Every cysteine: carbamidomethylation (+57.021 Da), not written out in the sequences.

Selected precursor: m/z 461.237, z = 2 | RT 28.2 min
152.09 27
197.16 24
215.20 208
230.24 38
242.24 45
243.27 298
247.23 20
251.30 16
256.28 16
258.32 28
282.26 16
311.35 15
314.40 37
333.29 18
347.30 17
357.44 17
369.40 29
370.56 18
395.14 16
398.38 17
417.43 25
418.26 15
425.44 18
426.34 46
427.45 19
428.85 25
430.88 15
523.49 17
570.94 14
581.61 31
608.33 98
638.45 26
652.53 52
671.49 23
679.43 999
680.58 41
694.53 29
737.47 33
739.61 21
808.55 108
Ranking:
  LEAFNAEK (95%)
Mods: none
Calculated mass: 920.4603 Da
Backbone bonds with an ion: 3 of 7
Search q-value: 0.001
Measured neutral mass: 920.459 Da
Ions assigned:
y5	608.33
y6	679.43
y7	808.55
b2	243.27
b3	314.40
y2-H2O	258.32
a2	215.20
y6 M+1	680.58

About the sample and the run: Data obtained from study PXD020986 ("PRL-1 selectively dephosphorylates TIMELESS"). The sample originates from Drosophila melanogaster. S2 cells transfected with kinases, tagged TIM/PER and PRL-1 or PRL-1 dsRNA; copper induction, MG132 and cycloheximide; immunoprecipitation, SDS-PAGE band excision, in-gel digestion; LTQ Orbitrap Elite phosphosite identification (Proteome Discoverer msf results). Recorded for this sample: strain: S2; material: cells, immunoprecipitated gel band. The proteins underwent trypsin digestion. Fragmentation was carried out by CID, with LTQ Orbitrap Elite as the instrument. MS2 resolution: low (0.5 m/z tolerance).